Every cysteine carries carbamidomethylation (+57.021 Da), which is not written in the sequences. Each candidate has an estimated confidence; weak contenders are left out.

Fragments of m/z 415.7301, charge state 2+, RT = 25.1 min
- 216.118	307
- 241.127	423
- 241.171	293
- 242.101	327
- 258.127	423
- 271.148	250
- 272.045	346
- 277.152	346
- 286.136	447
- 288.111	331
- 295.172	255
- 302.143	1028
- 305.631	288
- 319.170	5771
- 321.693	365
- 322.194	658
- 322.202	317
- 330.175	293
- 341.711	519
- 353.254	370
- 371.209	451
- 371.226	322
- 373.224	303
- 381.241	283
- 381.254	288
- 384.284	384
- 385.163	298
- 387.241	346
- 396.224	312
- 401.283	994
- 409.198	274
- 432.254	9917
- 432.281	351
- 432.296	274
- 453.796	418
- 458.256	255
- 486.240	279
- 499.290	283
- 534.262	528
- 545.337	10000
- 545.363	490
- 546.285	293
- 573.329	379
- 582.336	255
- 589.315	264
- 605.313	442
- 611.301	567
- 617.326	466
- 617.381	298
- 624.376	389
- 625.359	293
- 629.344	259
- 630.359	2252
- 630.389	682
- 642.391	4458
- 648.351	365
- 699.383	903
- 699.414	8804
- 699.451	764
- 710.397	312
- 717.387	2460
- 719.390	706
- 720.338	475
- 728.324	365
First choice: MGPLISGR, probability 99%
Calculated monoisotopic mass: 829.4480 Da
Mass error: -2.8 ppm
Share of listed intensity explained: 62%
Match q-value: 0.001
Source protein: N-succinylglutamate 5-semialdehyde dehydrogenase 2 (astD2, Q9A7W2)
Location: 320-327
Protein's organism: Caulobacter vibrioides
Precursor neutral mass: 829.446 Da
Termini: one end was not made by the enzyme
Fragment ions:
| m/z | ion |
|---|---|
| 319.170 | y3 |
| 432.254 | y4 |
| 545.337 | y5 |
| 642.391 | y6 |
| 321.693 | y6(2+) |
| 699.414 | y7 |
| 302.143 | y3-17 |
| 624.376 | y6-18 |
| 625.359 | y6-17 |
| 258.127 | a3 |
| 371.226 | int(LISG) |

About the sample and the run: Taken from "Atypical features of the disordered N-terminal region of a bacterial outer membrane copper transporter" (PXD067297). The sample was taken from Caulobacter vibrioides NA1000. Experimental condition: strain: NA1000; medium: PYE. Digestion protease: trypsin. The measurements were made on timsTOF Pro.